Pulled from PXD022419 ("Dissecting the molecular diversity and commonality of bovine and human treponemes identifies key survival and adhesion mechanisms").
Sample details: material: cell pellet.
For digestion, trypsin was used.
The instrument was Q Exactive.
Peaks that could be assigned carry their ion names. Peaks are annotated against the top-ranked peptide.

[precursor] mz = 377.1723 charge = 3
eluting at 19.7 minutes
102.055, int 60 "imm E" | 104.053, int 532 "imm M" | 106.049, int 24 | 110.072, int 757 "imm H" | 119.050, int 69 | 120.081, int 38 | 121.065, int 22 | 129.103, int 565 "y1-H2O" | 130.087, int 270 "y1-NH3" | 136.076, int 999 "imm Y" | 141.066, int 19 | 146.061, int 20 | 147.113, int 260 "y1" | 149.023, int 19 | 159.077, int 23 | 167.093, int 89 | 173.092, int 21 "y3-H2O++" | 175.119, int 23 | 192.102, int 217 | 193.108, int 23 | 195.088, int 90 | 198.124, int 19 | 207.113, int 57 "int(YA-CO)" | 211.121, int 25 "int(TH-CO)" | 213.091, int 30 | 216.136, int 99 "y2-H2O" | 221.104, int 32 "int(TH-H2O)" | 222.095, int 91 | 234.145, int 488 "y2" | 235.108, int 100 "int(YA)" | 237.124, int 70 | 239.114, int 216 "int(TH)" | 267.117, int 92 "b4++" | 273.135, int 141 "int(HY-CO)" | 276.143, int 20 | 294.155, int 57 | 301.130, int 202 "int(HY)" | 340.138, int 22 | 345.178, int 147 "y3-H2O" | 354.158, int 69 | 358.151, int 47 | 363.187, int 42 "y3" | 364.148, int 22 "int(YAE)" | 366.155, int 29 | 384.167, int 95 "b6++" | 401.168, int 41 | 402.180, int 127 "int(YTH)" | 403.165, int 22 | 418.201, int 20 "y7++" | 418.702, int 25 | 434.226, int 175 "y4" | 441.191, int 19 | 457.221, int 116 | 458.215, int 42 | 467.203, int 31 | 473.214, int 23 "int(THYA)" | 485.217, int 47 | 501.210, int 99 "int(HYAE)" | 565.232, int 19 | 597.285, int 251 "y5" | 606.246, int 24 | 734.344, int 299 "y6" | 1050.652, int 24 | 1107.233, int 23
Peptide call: MYTHYAESK
Match probability: 0.99
Mods: none
Chemical formula: C50H72N12O16S
Calculated mass: 1128.4910 Da
Error: +3.6 ppm
Backbone bonds with an ion: 7 of 8
From protein: Peptide chain release factor 1 (prfA, A0A0B7H235)
Neutral mass: 1128.495 Da
Residues the ladder does not order: M1-Y2